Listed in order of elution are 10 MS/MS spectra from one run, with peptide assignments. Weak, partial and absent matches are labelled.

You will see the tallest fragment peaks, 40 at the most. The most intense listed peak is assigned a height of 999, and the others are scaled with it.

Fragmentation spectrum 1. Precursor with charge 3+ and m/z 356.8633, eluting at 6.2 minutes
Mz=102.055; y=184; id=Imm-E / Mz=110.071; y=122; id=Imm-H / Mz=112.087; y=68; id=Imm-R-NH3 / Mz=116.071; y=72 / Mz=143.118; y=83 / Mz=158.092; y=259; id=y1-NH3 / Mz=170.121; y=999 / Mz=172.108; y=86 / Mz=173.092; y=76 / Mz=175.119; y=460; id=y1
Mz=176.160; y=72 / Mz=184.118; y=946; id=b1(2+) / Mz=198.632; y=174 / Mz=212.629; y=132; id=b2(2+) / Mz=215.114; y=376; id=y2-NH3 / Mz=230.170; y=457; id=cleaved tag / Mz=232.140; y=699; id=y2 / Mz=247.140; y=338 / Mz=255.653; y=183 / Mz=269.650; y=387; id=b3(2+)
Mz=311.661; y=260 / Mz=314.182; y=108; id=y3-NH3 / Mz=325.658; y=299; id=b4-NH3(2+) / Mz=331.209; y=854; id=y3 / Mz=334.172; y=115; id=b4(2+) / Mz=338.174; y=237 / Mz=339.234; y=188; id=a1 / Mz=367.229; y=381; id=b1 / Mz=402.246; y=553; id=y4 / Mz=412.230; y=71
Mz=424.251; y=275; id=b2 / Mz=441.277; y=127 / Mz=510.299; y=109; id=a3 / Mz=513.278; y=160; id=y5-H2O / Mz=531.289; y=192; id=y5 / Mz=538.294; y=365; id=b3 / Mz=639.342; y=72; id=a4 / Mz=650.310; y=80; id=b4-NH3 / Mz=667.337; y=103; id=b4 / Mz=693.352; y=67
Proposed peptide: (tmt)-HGNEAVGR
Confidence: 99%
Chemical formula: C41[13C]4H74N15[15N]O14; Protein match: Carboxypeptidase E (CPE, P16870); Species: Homo sapiens; Residues the ladder does not order: none

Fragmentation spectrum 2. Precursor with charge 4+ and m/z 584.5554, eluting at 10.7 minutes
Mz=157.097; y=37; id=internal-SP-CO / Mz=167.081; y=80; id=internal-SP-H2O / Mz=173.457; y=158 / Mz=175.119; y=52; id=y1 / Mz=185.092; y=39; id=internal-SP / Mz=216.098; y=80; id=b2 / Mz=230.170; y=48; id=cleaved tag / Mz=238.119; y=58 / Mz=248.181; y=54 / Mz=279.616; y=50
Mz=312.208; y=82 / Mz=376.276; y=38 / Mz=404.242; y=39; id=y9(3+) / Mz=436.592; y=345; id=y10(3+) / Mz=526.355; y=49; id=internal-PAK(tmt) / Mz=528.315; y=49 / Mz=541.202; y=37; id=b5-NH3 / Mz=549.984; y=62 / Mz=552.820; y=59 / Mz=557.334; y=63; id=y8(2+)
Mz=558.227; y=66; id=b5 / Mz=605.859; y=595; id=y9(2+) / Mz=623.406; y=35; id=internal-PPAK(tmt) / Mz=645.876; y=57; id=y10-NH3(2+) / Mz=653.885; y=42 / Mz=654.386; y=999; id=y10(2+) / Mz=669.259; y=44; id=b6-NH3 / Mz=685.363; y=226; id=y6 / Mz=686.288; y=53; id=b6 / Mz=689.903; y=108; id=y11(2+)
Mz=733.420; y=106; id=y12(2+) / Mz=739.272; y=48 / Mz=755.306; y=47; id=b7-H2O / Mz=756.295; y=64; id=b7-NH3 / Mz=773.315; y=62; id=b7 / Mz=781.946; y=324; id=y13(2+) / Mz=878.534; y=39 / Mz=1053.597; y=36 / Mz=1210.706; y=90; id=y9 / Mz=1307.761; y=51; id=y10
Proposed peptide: NTNNNQSPSAPPAK(tmt)PPSTQR
Confidence: 99%
Chemical formula: C94[13C]4H160N31[15N]O34; Protein match: A-kinase anchor protein 4 (AKAP4, Q5JQC9); Species: Homo sapiens; Residues the ladder does not order: N1-T2, A13-K14, P15-Q19

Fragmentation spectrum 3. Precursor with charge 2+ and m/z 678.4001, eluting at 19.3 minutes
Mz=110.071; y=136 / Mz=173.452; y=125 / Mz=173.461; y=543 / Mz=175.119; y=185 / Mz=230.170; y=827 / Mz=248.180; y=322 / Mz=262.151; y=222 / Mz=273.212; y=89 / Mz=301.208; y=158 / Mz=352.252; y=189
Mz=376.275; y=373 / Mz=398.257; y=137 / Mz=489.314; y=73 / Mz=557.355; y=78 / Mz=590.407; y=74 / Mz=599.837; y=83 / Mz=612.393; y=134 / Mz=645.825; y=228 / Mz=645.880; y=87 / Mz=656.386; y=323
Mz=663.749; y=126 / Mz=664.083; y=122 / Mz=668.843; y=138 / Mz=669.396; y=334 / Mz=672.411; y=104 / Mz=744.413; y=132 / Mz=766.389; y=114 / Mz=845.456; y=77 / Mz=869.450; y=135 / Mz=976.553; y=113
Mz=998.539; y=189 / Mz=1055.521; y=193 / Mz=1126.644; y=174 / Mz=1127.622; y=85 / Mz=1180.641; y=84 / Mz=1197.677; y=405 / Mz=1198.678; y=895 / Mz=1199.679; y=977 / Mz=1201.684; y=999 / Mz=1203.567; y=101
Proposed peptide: unidentified

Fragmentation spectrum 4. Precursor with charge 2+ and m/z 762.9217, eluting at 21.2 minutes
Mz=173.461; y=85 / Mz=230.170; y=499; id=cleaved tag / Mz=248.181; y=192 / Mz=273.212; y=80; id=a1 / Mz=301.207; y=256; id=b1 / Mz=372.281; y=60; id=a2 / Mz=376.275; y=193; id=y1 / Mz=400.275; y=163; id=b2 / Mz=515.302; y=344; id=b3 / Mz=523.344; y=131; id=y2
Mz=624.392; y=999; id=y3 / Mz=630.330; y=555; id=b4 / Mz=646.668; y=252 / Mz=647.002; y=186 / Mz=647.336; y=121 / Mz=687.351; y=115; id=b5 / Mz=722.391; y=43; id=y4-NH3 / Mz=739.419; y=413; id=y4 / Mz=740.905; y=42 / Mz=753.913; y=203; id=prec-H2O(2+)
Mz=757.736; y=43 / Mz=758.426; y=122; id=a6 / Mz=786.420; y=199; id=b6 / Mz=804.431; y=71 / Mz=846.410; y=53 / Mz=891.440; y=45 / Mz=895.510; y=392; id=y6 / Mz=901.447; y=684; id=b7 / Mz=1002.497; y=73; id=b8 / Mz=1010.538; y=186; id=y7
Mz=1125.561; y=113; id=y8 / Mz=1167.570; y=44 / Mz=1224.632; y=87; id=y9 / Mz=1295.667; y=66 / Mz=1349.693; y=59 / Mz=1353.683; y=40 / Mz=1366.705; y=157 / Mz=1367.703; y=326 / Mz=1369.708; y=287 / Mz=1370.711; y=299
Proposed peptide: (tmt)-AVDDGVN(deam)TFK(tmt)
Confidence: 99%
Chemical formula: C62[13C]8H111N13[15N]2O22; Protein match: T-complex protein 1 subunit theta (CCT8, P50990); Species: Homo sapiens; Residues the ladder does not order: none

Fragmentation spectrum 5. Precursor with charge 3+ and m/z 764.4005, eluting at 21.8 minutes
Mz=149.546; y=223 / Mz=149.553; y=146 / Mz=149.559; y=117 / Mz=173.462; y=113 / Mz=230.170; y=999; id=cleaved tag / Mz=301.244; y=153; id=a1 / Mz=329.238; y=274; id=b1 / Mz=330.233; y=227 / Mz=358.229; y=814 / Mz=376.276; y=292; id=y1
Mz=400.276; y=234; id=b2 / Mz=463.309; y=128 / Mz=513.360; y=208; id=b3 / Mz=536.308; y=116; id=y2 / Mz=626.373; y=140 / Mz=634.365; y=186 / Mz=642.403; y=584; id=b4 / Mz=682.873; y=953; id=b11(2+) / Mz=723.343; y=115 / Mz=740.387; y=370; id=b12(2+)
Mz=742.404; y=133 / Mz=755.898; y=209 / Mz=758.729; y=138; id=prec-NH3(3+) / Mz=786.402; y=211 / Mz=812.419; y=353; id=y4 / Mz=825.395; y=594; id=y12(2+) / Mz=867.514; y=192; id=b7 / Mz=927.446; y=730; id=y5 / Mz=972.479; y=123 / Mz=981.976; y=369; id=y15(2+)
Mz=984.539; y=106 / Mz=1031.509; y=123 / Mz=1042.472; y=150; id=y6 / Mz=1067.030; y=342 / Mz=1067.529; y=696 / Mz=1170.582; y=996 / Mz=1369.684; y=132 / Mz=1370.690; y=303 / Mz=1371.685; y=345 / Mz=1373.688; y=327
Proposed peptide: (tmt)-VAIEPGAPREN(deam)DEFC(cam)K(tmt)
Confidence: 99%
Chemical formula: C94[13C]8H161N23[15N]2O32S; Protein match: Sorbitol dehydrogenase (SORD, Q00796); Species: Homo sapiens; Residues the ladder does not order: P5-A7, P8-E10, E13-F14

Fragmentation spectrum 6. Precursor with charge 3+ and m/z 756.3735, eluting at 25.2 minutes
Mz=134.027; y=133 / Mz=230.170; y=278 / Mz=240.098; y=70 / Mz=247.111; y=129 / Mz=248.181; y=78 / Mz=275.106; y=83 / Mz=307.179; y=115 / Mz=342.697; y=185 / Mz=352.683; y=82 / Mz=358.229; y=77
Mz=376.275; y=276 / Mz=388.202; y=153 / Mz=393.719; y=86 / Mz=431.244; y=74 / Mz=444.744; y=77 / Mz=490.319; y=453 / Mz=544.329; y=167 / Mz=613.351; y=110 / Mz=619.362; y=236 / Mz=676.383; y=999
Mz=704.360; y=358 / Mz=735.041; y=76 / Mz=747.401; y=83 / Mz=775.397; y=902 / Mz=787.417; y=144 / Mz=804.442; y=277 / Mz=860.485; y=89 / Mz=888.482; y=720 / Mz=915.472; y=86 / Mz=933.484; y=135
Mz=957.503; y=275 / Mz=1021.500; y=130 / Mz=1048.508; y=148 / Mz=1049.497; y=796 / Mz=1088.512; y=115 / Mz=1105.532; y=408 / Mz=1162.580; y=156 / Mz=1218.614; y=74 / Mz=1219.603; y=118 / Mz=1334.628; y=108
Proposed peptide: unidentified

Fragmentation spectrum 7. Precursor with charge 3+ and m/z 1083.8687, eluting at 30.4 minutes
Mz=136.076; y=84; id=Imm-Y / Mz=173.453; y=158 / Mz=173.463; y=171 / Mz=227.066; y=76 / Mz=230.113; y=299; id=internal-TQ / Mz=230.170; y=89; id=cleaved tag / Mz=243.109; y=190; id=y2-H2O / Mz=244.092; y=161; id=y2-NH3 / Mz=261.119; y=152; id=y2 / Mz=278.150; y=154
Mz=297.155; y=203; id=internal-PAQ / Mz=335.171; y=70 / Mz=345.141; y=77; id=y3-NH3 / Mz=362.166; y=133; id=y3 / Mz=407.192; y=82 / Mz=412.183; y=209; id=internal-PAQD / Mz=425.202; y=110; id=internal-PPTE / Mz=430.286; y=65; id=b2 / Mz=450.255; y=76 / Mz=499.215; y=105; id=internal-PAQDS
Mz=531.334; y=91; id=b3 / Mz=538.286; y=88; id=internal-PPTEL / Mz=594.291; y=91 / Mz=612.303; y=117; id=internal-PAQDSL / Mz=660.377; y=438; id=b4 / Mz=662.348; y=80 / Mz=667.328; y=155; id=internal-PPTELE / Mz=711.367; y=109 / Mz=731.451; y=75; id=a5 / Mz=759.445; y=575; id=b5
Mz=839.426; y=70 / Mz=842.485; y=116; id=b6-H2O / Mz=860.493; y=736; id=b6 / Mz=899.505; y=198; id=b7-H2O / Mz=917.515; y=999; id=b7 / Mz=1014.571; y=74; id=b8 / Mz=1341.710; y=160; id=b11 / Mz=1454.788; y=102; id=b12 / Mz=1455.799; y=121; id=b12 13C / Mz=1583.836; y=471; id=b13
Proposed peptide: (tmt)-SLTEVTGPPTELEPAQDSLVQSESYTQN
Confidence: 90%
Chemical formula: C136[13C]4H222N33[15N]O54; Residues the ladder does not order: S1-L2, P9-E11, P14-Y25, Q27-N28

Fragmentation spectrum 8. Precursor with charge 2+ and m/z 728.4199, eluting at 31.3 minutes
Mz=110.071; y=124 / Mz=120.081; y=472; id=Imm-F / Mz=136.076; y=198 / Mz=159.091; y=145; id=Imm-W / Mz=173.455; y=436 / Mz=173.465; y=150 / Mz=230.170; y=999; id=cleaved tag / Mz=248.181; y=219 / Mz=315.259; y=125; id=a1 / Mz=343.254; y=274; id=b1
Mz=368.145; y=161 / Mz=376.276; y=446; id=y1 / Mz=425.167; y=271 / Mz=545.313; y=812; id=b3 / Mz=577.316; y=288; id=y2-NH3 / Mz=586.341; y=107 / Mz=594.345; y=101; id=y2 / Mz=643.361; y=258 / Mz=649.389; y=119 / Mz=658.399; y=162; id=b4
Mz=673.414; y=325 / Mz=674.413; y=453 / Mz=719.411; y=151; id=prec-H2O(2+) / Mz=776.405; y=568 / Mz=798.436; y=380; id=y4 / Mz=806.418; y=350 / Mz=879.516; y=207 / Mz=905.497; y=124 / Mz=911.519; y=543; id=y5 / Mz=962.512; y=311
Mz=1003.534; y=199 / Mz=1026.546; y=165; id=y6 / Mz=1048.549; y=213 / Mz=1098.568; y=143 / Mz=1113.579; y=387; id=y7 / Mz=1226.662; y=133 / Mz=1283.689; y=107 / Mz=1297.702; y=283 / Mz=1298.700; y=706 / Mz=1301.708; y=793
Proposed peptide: (tmt)-LSDIGFW(diox)K(tmt)
Confidence: 90%
Chemical formula: C63[13C]8H108N12[15N]2O18; Protein match: Tektin-5 (TEKT5, Q96M29); Species: Homo sapiens; Residues the ladder does not order: G5-F6

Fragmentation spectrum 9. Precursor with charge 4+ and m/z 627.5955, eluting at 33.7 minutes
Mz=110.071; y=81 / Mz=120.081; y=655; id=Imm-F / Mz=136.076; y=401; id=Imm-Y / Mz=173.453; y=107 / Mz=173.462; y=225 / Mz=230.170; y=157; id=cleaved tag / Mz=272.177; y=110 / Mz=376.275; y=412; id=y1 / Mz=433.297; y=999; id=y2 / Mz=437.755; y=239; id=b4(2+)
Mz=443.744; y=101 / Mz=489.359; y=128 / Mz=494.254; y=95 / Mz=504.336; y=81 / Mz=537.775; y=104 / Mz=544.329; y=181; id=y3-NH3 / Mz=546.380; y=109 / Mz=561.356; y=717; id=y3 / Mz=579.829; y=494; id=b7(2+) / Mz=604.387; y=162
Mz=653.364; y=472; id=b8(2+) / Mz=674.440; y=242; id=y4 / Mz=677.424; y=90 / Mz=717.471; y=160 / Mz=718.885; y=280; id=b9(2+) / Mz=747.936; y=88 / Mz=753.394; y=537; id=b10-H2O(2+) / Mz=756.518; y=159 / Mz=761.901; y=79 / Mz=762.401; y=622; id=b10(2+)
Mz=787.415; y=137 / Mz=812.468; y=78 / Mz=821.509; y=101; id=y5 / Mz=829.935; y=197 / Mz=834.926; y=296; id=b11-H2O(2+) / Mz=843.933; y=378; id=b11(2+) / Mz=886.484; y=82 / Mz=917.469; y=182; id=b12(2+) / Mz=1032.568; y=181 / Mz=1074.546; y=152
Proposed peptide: (tmt)-DGK(tmt)N(deam)NVAFMSYFLQGK(tmt)
Confidence: 90%
Chemical formula: C106[13C]12H182N23[15N]3O31S; Protein match: Coatomer subunit beta' (COPB2, P35606); Species: Homo sapiens; Residues the ladder does not order: D1-N4, N5-A7

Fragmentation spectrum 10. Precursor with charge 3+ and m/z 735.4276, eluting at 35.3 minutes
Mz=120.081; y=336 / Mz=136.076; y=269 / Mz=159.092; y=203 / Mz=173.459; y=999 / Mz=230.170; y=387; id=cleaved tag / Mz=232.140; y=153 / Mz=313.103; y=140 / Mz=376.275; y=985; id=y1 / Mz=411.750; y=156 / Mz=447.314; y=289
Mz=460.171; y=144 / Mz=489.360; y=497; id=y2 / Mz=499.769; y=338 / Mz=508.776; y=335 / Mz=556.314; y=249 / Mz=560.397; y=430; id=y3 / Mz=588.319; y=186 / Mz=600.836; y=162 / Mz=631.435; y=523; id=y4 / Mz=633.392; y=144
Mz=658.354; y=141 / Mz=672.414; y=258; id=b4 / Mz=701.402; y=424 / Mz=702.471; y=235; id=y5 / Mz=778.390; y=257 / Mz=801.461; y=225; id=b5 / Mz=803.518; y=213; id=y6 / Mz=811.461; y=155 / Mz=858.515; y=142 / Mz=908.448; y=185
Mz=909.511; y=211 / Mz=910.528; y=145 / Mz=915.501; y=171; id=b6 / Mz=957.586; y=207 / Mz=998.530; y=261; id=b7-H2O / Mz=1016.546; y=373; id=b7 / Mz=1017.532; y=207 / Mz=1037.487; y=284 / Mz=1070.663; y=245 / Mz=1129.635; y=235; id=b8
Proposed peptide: (tmt)-ETLVENTIAEATAAAIK(tmt) selected as M+1
Confidence: 99%
Chemical formula: C91[13C]8H169N21[15N]2O32; Protein match: Adenylate kinase 9 (AK9, Q5TCS8); Species: Homo sapiens; Residues the ladder does not order: E1-V4, A9-A11

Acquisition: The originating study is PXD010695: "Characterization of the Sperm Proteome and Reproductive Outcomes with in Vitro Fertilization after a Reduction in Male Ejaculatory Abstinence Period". Sample organism: Homo sapiens. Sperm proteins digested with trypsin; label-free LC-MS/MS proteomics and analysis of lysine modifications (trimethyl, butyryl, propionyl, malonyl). Experimental condition: material: sperm from semen; clinical group: normal. The protease used was trypsin. Mass spectrometer: Orbitrap Fusion. Fragmentation method: HCD.